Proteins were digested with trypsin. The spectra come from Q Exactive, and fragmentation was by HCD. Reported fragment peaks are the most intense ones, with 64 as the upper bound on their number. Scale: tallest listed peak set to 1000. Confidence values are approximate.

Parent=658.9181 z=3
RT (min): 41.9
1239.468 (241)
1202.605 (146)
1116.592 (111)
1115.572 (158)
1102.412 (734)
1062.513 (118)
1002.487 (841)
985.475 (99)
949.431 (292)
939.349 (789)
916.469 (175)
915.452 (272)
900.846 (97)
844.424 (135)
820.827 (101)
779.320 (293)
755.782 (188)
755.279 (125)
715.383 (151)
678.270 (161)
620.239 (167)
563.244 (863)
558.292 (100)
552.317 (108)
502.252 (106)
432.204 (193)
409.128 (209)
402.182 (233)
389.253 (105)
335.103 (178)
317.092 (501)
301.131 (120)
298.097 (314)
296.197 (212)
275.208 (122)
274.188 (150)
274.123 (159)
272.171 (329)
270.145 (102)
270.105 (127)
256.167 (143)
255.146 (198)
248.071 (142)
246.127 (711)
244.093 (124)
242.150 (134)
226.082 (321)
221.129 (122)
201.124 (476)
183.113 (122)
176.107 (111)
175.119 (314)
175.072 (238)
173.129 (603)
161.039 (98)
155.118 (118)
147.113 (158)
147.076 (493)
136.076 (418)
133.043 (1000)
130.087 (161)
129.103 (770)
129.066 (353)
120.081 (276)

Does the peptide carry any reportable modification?
Yes, it bears carbamidomethylation on C3, carbamidomethylation on C6, carbamidomethylation on C9 and carbamidomethylation on C13.

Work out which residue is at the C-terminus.
That is arginine (R).

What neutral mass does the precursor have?
1973.732 Da, the result of (m/z minus 1.00728) times 3.

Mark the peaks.
- y1+ +R, 175.119
- y2+ +P, 272.171
- y3+ +C(cam), 432.204
- y4+ +M, 563.244
- y5+ +D, 678.270
- y6+ +T, 779.320
- y7+ +C(cam), 939.349
- y8+ +Y, 1102.412
- y9+ +H, 1239.468
- y9++, 620.239
- y12++ +IQC(cam), 820.827
- y13++ +C(cam), 900.846
- b2+ +SS, 175.072
- b3+ +C(cam), 335.103
- y2-NH3+, 255.146
- y11-H2O++, 755.279
- b3-H2O+, 317.092
- a2+, 147.076
- internal C(cam)IQ, 402.182
- Imm-C(cam), 133.043
- Imm-Y, 136.076
- y11-H2O++ isotope, 755.782

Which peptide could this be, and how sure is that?
1) SSC(cam)IQC(cam)HYC(cam)TDMC(cam)PR [secure]